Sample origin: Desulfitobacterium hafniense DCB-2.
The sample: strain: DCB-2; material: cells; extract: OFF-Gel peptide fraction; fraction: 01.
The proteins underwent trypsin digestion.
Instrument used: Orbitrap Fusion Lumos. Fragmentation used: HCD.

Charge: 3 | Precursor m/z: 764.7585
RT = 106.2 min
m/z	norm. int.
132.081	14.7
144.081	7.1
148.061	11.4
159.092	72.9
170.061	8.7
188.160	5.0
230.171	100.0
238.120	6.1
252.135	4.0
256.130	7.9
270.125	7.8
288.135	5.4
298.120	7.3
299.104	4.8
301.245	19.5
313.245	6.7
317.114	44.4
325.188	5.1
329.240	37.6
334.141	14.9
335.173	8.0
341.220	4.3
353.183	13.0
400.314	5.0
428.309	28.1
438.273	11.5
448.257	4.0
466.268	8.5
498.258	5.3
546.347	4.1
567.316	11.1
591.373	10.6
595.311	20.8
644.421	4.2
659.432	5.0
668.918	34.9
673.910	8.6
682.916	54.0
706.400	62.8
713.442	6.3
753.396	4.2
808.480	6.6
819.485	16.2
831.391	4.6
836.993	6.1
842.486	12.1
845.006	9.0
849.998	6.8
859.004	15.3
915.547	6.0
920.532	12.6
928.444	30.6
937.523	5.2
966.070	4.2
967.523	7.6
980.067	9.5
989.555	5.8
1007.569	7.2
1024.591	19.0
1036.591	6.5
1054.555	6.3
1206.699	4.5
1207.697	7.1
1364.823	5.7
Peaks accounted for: [(148.06, "y1"), (334.14, "y2"), (831.39, "y7"), (928.44, "y8"), (329.24, "b1"), (428.31, "b2"), (591.37, "b3"), (706.40, "b4"), (819.49, "b5"), (920.53, "b6"), (1007.57, "b7"), (1364.82, "b8"), (682.92, "b8^2"), (808.48, "b11^2"), (859.00, "b12^2"), (915.55, "b13^2"), (980.07, "b14^2"), (989.56, "b7-H2O"), (673.91, "b8-H2O^2"), (850.00, "b12-H2O^2"), (301.25, "a1"), (400.31, "a2"), (238.12, "int PGT-H2O"), (252.14, "int PPG"), (256.13, "int PGT"), (353.18, "int PPGT"), (466.27, "int PPGTI"), (498.26, "int PGTIE"), (546.35, "int TSK[+229.1629]"), (595.31, "int PPGTIE"), (659.43, "int ITSK[+229.1629]"), (159.09, "immonium W"), (230.17, "intact tag")]
Interpretation: [+229.1629]-VVYDITSK[+229.1629]PPGTIEWE (prob. 0.99)
Modifications: a TMT 6/10/11-plex tag on the N-terminus and a TMT 6/10/11-plex tag on K8; Chemical formula: C101[13C]8H168N20[15N]2O31; Mass error: +3.6 ppm; Intensity explained: 68%; Backbone bonds with an ion: 14 of 15; From protein: GMP synthase [glutamine-hydrolyzing] (guaA, B8FNW7); Taxon: Desulfitobacterium hafniense; Precursor neutral mass: 2291.254 Da; Residues whose order the peaks leave open: P10-G11